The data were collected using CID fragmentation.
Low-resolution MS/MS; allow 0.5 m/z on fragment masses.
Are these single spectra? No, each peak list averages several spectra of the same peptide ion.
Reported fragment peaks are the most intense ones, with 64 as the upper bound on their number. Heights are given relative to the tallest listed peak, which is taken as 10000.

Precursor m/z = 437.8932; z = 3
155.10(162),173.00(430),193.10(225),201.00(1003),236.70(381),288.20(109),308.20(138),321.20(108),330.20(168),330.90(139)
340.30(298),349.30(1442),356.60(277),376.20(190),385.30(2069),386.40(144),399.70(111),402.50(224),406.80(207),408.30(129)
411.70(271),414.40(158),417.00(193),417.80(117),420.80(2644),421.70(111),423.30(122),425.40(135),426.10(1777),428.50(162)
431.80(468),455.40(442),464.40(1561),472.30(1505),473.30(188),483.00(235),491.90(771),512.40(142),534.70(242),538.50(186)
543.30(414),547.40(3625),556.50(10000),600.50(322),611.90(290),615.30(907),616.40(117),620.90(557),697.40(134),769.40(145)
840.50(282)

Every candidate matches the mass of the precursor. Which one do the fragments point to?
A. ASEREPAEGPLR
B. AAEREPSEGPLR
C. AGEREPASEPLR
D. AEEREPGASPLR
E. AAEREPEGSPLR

D, sequence AEEREPGASPLR. b and y ion matches: 7 for A, 7 for B, 11 for C, 22 for D and 11 for E.

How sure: firm
Peak assignments:
193.10,y3 2+
201.00,b2
236.70,y4 2+
340.30,y7-H2O 2+
349.30,y7 2+
356.60,b6 2+
385.30,y3
386.40,y3 iso1
411.70,b8-H2O 2+
420.80,b8 2+
464.40,b9 2+
472.30,y4
473.30,y4 iso1
491.90,y9 2+
543.30,y5
547.40,y10-H2O 2+
556.50,y10 2+
600.50,y6
611.90,y11-H2O 2+
615.30,b5
616.40,b5 iso1
620.90,y11 2+
697.40,y7
769.40,b7
840.50,b8